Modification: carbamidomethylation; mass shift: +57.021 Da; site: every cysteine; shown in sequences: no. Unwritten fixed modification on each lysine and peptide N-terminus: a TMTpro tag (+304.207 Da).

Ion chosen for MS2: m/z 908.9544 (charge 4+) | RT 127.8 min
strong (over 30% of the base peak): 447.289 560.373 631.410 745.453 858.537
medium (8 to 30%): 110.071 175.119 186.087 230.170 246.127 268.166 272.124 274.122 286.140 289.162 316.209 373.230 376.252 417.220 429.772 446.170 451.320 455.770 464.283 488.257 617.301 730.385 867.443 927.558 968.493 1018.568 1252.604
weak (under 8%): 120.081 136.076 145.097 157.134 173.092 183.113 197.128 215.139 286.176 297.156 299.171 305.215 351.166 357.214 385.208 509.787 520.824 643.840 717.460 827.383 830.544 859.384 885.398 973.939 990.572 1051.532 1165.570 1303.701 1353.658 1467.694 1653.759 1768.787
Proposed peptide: AALANLCIGDVITAIDGENTSNM(ox)THLEAQNR - very high
PTMs: oxidation on M23
Monoisotopic mass: 3631.7895 Da
Mass error: -0.3 ppm
Intensity explained: 77%
Backbone bonds with an ion: 17 of 30
Protein match: PDZ and LIM domain protein 1 (PDLIM1, O00151)
Taxon: Homo sapiens
Observed mass: 3631.788 Da
Stretches of unproven order: I8-D10, V11-D16, G17-M23
Fragment ions:
175.119 → y1 +R
289.162 → y2 +N
417.220 → y3 +Q
488.257 → y4 +A
617.301 → y5 +E
730.385 → y6 +L
867.443 → y7 +H
968.493 → y8 +T
859.384 → y15^2+
376.252 → b1 +A
447.289 → b2 +A
560.373 → b3 +L
631.410 → b4 +A
745.453 → b5 +N
858.537 → b6 +L
1018.568 → b7 +C
1303.701 → b10 +IGD
1051.532 → y9-64
1165.570 → y10-64
1252.604 → y11-64
1353.658 → y12-64
1467.694 → y13-64
1653.759 → y15-64
827.383 → y15-64^2+
1768.787 → y16-64
717.460 → a5
830.544 → a6
990.572 → a7
145.097 → TA-28 internal
173.092 → TA internal
186.087 → AN internal
197.128 → IT-18 internal
215.139 → IT internal
246.127 → LC-28 internal
268.166 → ITA-18 internal
272.124 → GDV internal
274.122 → LC internal
286.140 → IGD internal
286.176 → ITA internal
299.171 → LAN internal
385.208 → IGDV internal
446.170 → CIGD internal
110.071 → imm H
305.215 → intact tag

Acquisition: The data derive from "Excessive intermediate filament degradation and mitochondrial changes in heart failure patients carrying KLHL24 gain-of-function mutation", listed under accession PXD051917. organism=Homo sapiens. Proteins were proteolysed with trypsin. Which instrument and fragmentation? Orbitrap Exploris 480 and HCD.